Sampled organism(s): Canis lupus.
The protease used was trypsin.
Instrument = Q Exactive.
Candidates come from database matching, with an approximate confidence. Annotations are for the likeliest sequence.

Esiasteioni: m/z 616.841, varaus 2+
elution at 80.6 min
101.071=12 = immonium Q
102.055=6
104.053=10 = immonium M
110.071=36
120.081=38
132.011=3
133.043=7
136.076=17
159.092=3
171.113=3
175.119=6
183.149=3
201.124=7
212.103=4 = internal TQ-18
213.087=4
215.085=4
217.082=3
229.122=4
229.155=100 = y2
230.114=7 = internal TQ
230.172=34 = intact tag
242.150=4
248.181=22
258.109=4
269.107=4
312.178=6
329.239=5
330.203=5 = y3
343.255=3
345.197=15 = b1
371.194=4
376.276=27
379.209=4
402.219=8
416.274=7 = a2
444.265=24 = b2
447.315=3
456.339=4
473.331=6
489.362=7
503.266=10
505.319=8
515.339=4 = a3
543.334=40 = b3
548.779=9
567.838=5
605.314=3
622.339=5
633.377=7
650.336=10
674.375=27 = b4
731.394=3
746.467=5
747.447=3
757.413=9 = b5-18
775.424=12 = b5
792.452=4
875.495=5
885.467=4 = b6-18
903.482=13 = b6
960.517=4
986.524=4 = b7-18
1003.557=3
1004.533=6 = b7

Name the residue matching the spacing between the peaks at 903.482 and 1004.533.
The distance between the peaks is 101.051, which fits the residue mass of threonine (T), 101.048.

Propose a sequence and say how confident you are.
#1 [TMT6plex]-DVVMTQTPL (99%)

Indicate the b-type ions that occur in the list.
b1, b2, b3, b4, b5, b6 and b7.